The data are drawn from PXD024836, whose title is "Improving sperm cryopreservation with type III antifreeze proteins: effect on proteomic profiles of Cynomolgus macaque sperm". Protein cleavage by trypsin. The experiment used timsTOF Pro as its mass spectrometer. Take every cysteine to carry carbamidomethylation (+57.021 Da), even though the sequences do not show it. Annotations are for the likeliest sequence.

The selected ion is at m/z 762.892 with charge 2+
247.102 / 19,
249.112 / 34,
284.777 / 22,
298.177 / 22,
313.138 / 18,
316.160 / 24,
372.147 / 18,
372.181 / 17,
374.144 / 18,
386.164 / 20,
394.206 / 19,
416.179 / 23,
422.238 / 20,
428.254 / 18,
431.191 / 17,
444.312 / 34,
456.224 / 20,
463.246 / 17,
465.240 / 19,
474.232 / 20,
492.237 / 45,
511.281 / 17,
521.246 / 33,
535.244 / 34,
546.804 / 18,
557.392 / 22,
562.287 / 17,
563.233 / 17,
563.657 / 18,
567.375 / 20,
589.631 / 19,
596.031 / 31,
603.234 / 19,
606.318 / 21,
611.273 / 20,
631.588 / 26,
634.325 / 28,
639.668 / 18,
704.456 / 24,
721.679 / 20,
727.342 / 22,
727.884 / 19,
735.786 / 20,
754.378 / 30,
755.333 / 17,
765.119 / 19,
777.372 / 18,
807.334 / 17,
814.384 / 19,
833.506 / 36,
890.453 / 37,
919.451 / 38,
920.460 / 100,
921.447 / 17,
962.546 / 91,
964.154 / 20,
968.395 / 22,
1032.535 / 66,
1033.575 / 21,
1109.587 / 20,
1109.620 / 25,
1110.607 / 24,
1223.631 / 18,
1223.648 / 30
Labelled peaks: 444.312 [y4+], 557.392 [y5+], 704.456 [y6+], 833.506 [y7+], 962.546 [y8+], 1109.620 [y9+], 1223.648 [y10+], 416.179 [b4+], 563.233 [b5+], 968.395 [b8+], 546.804 [y9-NH3++], 535.244 [a5+], 754.378 [parent-NH3++]
Top hit: ATENFEEFLAILK (confidence 99%)
Chemical formula: C71H109N15O22
Calculated monoisotopic mass: 1523.7872 Da
Share of listed intensity explained: 25%
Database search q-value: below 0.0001
Looks chimeric with: ASFSVLGDILGSAMR (2+, m/z 762.39): 492.237 [b5+], 521.246 [y5+], 634.325 [y6+], 777.372 [b8+], 890.453 [b9+], 1032.535 [y10+]